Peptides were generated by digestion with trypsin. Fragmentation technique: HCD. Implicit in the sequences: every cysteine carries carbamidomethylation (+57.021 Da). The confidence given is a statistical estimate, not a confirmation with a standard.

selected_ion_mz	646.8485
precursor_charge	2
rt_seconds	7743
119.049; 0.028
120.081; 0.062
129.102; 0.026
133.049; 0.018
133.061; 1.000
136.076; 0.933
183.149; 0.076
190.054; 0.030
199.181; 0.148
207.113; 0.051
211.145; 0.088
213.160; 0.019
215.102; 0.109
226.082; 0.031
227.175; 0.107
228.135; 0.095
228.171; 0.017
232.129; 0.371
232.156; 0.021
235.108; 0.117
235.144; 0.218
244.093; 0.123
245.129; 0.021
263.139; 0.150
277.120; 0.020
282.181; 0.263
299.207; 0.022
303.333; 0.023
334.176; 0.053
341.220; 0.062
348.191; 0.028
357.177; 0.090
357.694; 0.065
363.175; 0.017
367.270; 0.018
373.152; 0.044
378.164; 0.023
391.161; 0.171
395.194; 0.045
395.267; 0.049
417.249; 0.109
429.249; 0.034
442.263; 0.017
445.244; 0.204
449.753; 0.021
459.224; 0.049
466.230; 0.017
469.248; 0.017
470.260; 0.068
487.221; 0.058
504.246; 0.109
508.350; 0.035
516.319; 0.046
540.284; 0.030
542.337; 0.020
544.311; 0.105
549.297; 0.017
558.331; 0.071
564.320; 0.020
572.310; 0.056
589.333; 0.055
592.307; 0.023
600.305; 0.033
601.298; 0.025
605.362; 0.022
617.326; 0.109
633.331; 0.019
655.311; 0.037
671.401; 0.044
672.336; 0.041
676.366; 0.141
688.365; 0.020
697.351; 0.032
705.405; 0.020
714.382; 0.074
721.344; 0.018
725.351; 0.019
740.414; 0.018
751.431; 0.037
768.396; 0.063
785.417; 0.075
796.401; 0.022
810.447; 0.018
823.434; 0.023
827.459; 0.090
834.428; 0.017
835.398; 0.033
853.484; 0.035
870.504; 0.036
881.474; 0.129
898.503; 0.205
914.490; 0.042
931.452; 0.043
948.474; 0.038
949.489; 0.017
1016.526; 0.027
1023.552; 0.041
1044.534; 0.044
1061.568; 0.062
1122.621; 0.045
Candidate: ILNEFPLAYVN, 0.99
Chemical formula: C62H93N13O17
Cleavages seen: 9 of 10
Observed mass: 1291.682 Da
Order taken from the database: none
Peaks accounted for: {"120.08": "imm(F)", "133.06": "y1", "136.08": "imm(Y)", "183.15": "internal PL-CO", "199.18": "a2", "207.11": "internal AY-CO", "211.15": "internal PL", "215.10": "y2-NH3", "226.08": "internal NE-H2O", "227.18": "b2", "228.14": "internal LN", "232.13": "y2", "235.11": "internal AY", "235.14": "internal YV-CO", "244.09": "internal NE", "245.13": "internal FP", "263.14": "internal YV", "277.12": "internal EF", "282.18": "internal PLA", "334.18": "internal AYV", "341.22": "b3", "348.19": "internal LAY", "357.18": "internal LNE", "373.15": "internal NEF-H2O", "378.16": "y3-NH3", "391.16": "internal NEF", "395.19": "y3", "429.25": "internal FPLA", "442.26": "a4", "445.24": "internal PLAY", "466.23": "y4", "470.26": "b4", "504.25": "internal LNEF", "544.31": "internal PLAYV", "589.33": "a5", "600.31": "b5-NH3", "617.33": "b5", "676.37": "y6", "697.35": "b6-NH3", "714.38": "b6", "810.45": "b7-NH3", "823.43": "y7", "827.46": "b7", "870.50": "a8", "881.47": "b8-NH3", "898.50": "b8", "1044.53": "b9-NH3", "1061.57": "b9"}